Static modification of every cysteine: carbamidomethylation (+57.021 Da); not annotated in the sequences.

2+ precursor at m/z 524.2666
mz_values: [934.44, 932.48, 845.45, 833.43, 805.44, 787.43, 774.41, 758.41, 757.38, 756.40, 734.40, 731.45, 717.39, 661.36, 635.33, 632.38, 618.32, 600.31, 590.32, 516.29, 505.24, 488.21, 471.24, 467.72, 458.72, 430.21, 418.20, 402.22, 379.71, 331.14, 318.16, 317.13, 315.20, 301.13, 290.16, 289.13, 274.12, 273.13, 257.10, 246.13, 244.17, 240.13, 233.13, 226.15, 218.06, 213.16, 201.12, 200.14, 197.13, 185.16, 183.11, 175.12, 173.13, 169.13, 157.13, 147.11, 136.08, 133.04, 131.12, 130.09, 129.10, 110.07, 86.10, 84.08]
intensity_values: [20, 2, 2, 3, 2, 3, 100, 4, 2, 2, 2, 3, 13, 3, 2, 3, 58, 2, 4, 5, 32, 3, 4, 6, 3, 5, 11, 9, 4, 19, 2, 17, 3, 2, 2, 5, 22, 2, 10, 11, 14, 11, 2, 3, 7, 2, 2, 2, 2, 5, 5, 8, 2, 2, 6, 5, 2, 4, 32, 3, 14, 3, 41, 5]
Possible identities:
* LCGVLSGGER, 99%
Modifications: only the fixed ones
Precursor mass error: +0.7 ppm
Share of listed intensity explained: 69%
Bonds covered: 7 of 9
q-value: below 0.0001
Protein match: Energy-dependent translational throttle protein EttA (ettA, A0A246EX97)
Measured neutral mass: 1046.519 Da
Residues the ladder does not order: G7-E9
Interpreted peaks:
175.12  y1+
418.20  y4+
505.24  y5+
618.32  y6+
717.39  y7+
774.41  y8+
934.44  y9+
467.72  y9++
274.12  b2+
331.14  b3+
430.21  b4+
488.21  y5-NH3+
600.31  y6-H2O+
756.40  y8-H2O+
757.38  y8-NH3+
458.72  y9-H2O++
246.13  a2+
402.22  a4+
185.16  internal VL-CO
213.16  internal VL
218.06  internal CG
317.13  internal CGV
86.10  imm(L/I)
133.04  imm(C(cam))
Probable co-eluting peptide: LSSPATLNSR [z=2] - b2+ 201.12, y5+ 590.32, y6+ 661.36, y7+ 758.41, y8+ 845.45, y9+ 932.48

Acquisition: The material is from Prevotella intermedia ATCC 25611 = DSM 20706. Recorded for this sample: strain: ATCC 25611; medium: brain-heart infusion and tryptic soy broth with hemin, vitamin K and cysteine; time: 24 h growth. Proteolytic enzyme: trypsin. Which instrument? Orbitrap Fusion Lumos.